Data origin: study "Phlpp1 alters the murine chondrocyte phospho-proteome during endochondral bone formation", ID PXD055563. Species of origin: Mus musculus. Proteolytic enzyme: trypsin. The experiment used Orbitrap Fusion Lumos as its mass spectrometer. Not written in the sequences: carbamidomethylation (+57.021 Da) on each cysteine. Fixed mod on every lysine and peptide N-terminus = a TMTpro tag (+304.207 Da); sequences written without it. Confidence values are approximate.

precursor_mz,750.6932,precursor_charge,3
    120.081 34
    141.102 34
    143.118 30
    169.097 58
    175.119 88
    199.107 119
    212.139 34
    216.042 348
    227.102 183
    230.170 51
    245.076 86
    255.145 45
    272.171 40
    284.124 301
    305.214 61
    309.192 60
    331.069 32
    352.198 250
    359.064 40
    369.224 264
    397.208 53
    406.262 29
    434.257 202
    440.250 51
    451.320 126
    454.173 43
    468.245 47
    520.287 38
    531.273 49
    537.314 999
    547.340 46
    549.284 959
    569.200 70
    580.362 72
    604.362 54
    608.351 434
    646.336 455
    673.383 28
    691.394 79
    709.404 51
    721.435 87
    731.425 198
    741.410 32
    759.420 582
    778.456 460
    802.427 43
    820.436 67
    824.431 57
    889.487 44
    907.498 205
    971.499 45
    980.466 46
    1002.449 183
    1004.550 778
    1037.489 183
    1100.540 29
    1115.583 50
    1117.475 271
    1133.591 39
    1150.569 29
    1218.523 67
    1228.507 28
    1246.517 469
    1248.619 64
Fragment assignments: 141.102 -> internal AP-CO; 169.097 -> internal AP; 175.119 -> y1; 199.107 -> internal EP-CO; 216.042 -> immonium Y(ph); 227.102 -> internal EP; 245.076 -> internal DE; 255.145 -> y2-NH3; 272.171 -> y2; 284.124 -> internal PEG; 305.214 -> cleaved tag; 331.069 -> internal Y[+79.9663]D-CO; 352.198 -> y3-NH3; 359.064 -> internal Y[+79.9663]D; 369.224 -> y3; 397.208 -> internal PEGL; 406.262 -> a1; 434.257 -> b1; 454.173 -> internal PIY[+79.9663]; 468.245 -> internal PEGLA; 520.287 -> y5-NH3; 531.273 -> b2-H2O; 537.314 -> y5; 549.284 -> b2; 569.200 -> internal DPIY[+79.9663]; 608.351 -> y6; 646.336 -> b3; 721.435 -> y7; 731.425 -> a4; 741.410 -> b4-H2O; 759.420 -> b4; 778.456 -> y8; 889.487 -> y9-H2O; 907.498 -> y9; 1002.449 -> b5; 1004.550 -> y10; 1115.583 -> y11-H2O; 1117.475 -> b6; 1133.591 -> y11; 1218.523 -> a7; 1228.507 -> b7-H2O; 1246.517 -> b7; 1248.619 -> y12
Sequence: EDPIY[+79.9663]DEPEGLAPAPPR
Match probability: 0.99
Runners-up: nothing close
Molecular formula: C91[13C]7H150N21[15N]2O35P; Theoretical neutral mass: 2249.0578 Da; Precursor error: -0.0 ppm; Intensity explained: 88%; Protein's organism: Mus musculus; Measured neutral mass: 2249.058 Da
Likely also present: ELGSECGIEFDEEK, charge 3, m/z 750.71; its peaks: 451.320 -> y1; 547.340 -> b2; 580.362 -> y2; 604.362 -> b3; 691.394 -> b4; 709.404 -> y3; 820.436 -> b5; 824.431 -> y4; 971.499 -> y5; 980.466 -> b6; 1037.489 -> b7; 1100.540 -> y6; 1150.569 -> b8